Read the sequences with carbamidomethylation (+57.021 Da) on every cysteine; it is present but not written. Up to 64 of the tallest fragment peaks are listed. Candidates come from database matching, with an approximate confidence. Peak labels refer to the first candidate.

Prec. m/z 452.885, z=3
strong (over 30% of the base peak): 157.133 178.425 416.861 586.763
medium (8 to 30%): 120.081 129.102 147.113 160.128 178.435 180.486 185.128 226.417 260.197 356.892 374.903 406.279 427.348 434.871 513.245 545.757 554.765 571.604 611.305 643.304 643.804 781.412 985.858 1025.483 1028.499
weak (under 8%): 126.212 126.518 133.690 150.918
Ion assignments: 147.113 is y1 +K | 260.197 is y2 +L | 781.412 is y6 | 1025.483 is y8 +DE | 513.245 is y8^2 | 586.763 is y9^2 +M(ox) | 643.304 is y10^2 +L | 185.128 is b2 +AL | 129.102 is y1-H2O | 554.765 is y9-CH4SO^2 | 611.305 is y10-CH4SO^2 | 157.133 is a2 | 643.804 is y10^2 iso1
Leading candidate: ALM(ox)DETM(diox)KELK (prob. 85%)
Calculated mass: 1355.6313 Da
Bond coverage: 6 of 10
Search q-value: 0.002
Protein: Apolipoprotein E (APOE, P02649)
Protein positions: 80-90
Observed mass: 1355.633 Da

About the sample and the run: Sample organism: Homo sapiens. The sample: material: synovial fluid, immunoprecipitated; clinical group: rheumatoid arthritis. The protease here was trypsin. Tandem mass spectra were obtained on Orbitrap Fusion Lumos by means of HCD fragmentation.